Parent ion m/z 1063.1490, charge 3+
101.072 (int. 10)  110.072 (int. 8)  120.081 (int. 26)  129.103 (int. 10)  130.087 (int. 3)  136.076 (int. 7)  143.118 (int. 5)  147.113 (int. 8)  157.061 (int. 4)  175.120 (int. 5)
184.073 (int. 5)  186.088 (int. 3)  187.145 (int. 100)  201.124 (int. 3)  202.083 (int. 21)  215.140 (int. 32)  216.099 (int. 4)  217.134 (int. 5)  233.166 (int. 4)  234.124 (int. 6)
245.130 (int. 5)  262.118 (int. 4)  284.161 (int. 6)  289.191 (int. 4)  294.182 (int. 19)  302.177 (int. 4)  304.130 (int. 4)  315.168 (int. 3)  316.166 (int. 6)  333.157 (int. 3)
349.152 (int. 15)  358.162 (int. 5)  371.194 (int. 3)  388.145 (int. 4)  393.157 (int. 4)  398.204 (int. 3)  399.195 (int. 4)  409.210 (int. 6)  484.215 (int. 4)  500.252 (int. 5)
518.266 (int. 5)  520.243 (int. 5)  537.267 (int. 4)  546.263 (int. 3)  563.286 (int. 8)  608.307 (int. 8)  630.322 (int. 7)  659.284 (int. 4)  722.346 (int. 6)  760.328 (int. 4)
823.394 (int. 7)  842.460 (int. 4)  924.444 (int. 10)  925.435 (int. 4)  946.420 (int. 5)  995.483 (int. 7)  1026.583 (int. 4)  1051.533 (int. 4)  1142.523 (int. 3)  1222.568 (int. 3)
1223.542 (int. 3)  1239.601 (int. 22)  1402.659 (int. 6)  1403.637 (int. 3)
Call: TLSNFMNAFTASDHTFYPFATTNAQDFK
Posterior probability: 99%
Formula: C145H203N35O45S
Monoisotopic mass: 3186.4393 Da
Mass error: -4.4 ppm
Bond coverage: 14 of 27
Species: Neurospora crassa
Order not shown by the fragments: T1-L2, N4-F5, M6-F16, P18-F19
Ions assigned: 187.145: a2+, 215.140: b2+, 120.081: F immonium, 1239.601: y11+, 202.083: int. SN, 294.182: y2+, 349.152: int. SNF, 101.072: Q immonium, 129.103: y1-H2O+, 924.444: y8+, 147.113: y1+, 608.307: y5+, 563.286: b5+, 110.072: H immonium, 823.394: y7+, 136.076: Y immonium, 995.483: y9+, 409.210: y3+, 1402.659: y12+, 316.166: int. PFA, 722.346: y6+, 284.161: b3-H2O+, 234.124: int. NF-CO, 184.073: int. SN-H2O, 245.130: int. PF, 518.266: int. PFATT, 217.134: int. PF-CO, 520.243: y4-NH3+, 393.157: int. NFM, 302.177: b3+, 262.118: int. NF, 760.328: b14-H2O++, 537.267: y4+, 399.195: b4-NH3+, 216.099: int. TN, 398.204: b4-H2O+, 130.087: y1-NH3+, 186.088: int. NA, 1222.568: y11-NH3+, 201.124: int. LS, 315.168: int. LSN, 546.263: b5-NH3+, 333.157: int. NAF

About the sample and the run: Source species: Neurospora crassa. Sample conditions: strain: FGSC 2489; genotype: wild type; medium: Vogel's salts, pre-grown on 2% sucrose; treatment: cellobiose; dose: 0.5%; time: 2 minute. Protease used: trypsin. Instrument of acquisition: Q Exactive.